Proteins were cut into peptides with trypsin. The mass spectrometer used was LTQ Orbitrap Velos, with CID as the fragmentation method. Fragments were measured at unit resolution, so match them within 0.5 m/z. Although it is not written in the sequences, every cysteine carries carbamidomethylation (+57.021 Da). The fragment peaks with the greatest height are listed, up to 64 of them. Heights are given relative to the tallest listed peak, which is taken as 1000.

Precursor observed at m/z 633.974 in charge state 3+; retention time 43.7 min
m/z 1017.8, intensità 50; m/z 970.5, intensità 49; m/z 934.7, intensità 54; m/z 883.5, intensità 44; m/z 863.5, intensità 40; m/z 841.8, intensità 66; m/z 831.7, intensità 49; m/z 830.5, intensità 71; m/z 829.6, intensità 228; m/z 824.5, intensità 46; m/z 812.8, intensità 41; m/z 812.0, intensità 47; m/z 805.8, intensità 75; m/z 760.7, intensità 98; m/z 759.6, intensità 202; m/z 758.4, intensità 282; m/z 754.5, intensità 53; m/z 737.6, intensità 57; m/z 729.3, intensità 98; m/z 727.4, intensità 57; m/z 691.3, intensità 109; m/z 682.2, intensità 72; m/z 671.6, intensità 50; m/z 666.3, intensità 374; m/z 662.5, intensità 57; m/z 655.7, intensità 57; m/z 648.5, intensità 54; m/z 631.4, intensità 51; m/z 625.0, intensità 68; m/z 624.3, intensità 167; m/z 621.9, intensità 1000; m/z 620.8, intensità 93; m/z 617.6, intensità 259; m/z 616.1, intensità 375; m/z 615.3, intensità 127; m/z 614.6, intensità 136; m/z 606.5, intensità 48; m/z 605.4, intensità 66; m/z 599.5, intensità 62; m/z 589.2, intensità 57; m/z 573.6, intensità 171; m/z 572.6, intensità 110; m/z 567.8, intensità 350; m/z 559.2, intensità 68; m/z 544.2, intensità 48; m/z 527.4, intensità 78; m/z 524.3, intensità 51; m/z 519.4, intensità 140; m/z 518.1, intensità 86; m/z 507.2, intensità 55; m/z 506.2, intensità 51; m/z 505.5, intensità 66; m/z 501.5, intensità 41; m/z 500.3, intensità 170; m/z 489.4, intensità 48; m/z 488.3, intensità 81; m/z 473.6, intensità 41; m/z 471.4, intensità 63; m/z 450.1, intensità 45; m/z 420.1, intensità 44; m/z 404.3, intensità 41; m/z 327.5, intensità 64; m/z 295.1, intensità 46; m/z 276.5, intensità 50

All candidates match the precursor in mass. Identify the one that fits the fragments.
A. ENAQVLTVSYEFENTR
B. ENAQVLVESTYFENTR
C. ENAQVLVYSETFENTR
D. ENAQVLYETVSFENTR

B, namely ENAQVLVESTYFENTR.

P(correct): 99%
Labelled peaks: 519.4 -> y4, 524.3 -> b5-H2O, 573.6 -> y9^2, 614.6 -> y10-H2O^2, 648.5 -> y5-H2O, 666.3 -> y5, 691.3 -> b12^2, 729.3 -> y12^2, 754.5 -> b7, 829.6 -> y6, 830.5 -> y6 iso1, 883.5 -> b8, 970.5 -> b9